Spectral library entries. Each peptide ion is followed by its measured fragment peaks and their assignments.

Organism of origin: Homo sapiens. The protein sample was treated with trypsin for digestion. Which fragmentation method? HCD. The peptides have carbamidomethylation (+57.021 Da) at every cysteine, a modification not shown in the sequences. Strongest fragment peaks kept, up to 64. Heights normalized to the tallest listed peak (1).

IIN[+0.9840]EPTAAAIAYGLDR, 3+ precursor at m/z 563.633
[
120.080; 0.04
129.102; 0.06
136.075; 0.28 <imm(Y)>
147.112; 0.04
157.133; 0.08 <int AI-CO>
171.112; 0.03 <int GL>
175.118; 0.27 <y_1>
181.096; 0.05 <int PT-H2O>
185.128; 0.07 <int AI>
199.107; 0.04 <int PT>
199.180; 0.28 <a_2>
207.112; 0.09 <int AY-CO>
227.175; 0.13 <b_2>
235.107; 0.04 <int AY>
252.134; 0.05 <int PTA-H2O>
262.139; 0.06
270.143; 0.04 <int PTA>
273.119; 0.05 <y_2-NH3>
290.145; 0.05 <y_2>
292.128; 0.05 <int AYG>
312.159; 0.03 <y_5²⁺>
341.181; 0.07 <int PTAA>
342.200; 0.04 <b_3>
361.197; 0.04
361.688; 0.10
394.206; 0.04
403.229; 0.06 <y_3>
406.213; 0.09
412.219; 0.07 <int PTAAA>
432.242; 0.07
441.730; 0.04
443.226; 0.03 <y_4-NH3>
460.250; 0.60 <y_4>
470.257; 0.03
471.246; 0.03 <b_4>
523.253; 0.03
525.303; 0.10 <int PTAAAI>
585.247; 0.04
595.309; 0.11
606.290; 0.04 <y_5-NH3>
623.313; 0.87 <y_5>
627.295; 0.04
638.381; 0.04
651.335; 0.05 <b_6-H2O>
656.286; 0.09
666.347; 0.20
669.339; 0.03 <b_6>
677.325; 0.03 <y_6-NH3>
694.350; 1.00 <y_6>
698.335; 0.05
740.382; 0.12 <b_7>
767.400; 0.04
769.372; 0.13
779.435; 0.06
793.400; 0.03 <b_8-H2O>
807.434; 0.31 <y_7>
811.420; 0.15 <b_8>
838.430; 0.04
864.437; 0.06 <b_9-H2O>
878.470; 0.17 <y_8>
882.453; 0.28 <b_9>
909.463; 0.05
949.510; 0.10 <y_9>
1020.546; 0.04 <y_10>
]
Match probability: 99%